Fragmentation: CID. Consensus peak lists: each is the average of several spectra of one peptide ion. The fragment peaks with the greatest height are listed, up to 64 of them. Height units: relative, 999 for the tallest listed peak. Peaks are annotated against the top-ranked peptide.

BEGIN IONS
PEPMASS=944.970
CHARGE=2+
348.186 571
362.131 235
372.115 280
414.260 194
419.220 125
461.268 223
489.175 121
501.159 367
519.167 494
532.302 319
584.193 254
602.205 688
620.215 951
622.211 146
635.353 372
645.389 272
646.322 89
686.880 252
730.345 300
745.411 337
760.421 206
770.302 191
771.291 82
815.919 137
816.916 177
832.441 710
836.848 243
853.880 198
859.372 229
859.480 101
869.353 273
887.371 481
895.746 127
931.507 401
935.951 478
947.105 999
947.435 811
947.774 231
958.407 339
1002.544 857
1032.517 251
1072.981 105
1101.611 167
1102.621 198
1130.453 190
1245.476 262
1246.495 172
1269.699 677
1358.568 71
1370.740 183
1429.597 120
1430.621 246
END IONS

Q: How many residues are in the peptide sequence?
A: The peptide is 18 residues long.

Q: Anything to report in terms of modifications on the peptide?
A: No, nothing to report.

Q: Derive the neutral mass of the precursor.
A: Taking the proton mass 1.00728 off the m/z and then multiplying by 2 gives 1887.925 Da.

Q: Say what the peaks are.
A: 348.186 -> y3+ | 461.268 -> y4+ | 745.411 -> y7+ | 832.441 -> y8+ | 931.507 -> y9+ | 1002.544 -> y10+ | 1101.611 -> y11+ | 1269.699 -> y13+ | 635.353 -> y13++ | 1370.740 -> y14+ | 815.919 -> y16++ | 519.167 -> b4+ | 620.215 -> b5+ | 887.371 -> b8+ | 958.407 -> b9+ | 372.115 -> b3-H2O+ | 501.159 -> b4-H2O+ | 602.205 -> b5-H2O+ | 869.353 -> b8-H2O+ | 362.131 -> a3+ | 859.372 -> a8+ | 935.951 -> precursor-H2O++ | 1102.621 -> y11+ isotope

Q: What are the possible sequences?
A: EEMETPAVAVSGNLISNK
Confidence: secure

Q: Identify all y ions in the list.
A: y3, y4, y7, y8, y9, y10, y11, y13, y14 and y16.

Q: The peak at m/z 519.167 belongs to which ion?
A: m/z 519.167 is b4+: the first 4 residues (EEME), charge 1+.

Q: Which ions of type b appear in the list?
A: b4, b5, b8 and b9.